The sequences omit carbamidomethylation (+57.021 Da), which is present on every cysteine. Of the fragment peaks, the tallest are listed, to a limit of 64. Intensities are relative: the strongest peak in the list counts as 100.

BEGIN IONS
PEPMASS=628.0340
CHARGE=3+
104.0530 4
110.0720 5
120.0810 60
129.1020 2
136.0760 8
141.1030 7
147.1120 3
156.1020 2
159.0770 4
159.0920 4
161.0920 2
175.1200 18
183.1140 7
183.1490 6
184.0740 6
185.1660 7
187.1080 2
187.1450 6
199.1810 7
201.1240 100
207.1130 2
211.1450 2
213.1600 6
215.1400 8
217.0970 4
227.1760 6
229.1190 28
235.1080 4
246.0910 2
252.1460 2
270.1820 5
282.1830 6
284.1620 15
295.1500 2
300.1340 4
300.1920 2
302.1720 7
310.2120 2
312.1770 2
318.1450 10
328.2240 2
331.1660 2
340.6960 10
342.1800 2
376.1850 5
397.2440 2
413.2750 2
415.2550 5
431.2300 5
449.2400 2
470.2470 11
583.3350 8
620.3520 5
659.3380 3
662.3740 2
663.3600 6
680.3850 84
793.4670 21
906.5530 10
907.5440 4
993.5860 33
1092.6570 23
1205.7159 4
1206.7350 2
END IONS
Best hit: DLFSTLIVSLLPLSAHR (99%)
Formula: C87H144N22O24
Calculated monoisotopic mass: 1881.0724 Da
Error: +4.1 ppm
Intensity explained: 85%
Bonds covered: 11 of 16
Species: Neurospora crassa
Residues the ladder does not order: D1-L2, S4-I7, S14-A15
Marked peaks: 110.0720 is imm(H), 120.0810 is imm(F), 159.0770 is int(SA), 175.1200 is y1, 183.1490 is int(LP-CO), 185.1660 is int(IV-CO), 187.1080 is int(VS), 187.1450 is int(TL-CO), 199.1810 is int(LI-CO), 201.1240 is a2, 207.1130 is int(FS-CO), 211.1450 is int(LP), 213.1600 is int(IV), 215.1400 is int(TL), 217.0970 is int(FS-H2O), 227.1760 is int(LI), 229.1190 is b2, 235.1080 is int(FS), 282.1830 is int(IVS-H2O), 284.1620 is int(STL-H2O), 295.1500 is y2-NH3, 300.1920 is int(IVS), 302.1720 is int(STL), 310.2120 is int(TLI-H2O), 312.1770 is y2, 328.2240 is int(TLI), 340.6960 is y6^2+, 376.1850 is b3, 397.2440 is y7^2+, 413.2750 is int(LIVS), 415.2550 is int(STLI), 449.2400 is int(LFST), 470.2470 is y4, 583.3350 is y5, 659.3380 is b6-H2O, 662.3740 is y6-H2O, 663.3600 is y6-NH3, 680.3850 is y6, 793.4670 is y7, 906.5530 is y8, 993.5860 is y9, 1092.6570 is y10

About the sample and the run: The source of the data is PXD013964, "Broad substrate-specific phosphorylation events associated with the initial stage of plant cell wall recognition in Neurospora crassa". Sample from Neurospora crassa. Sample conditions: strain: FGSC 2489; genotype: wild type; medium: Vogel's salts, pre-grown on 2% sucrose; treatment: D-xylose; dose: 2 mM; time: 2 minute. The digestion used trypsin. Mass spectrometer: Q Exactive.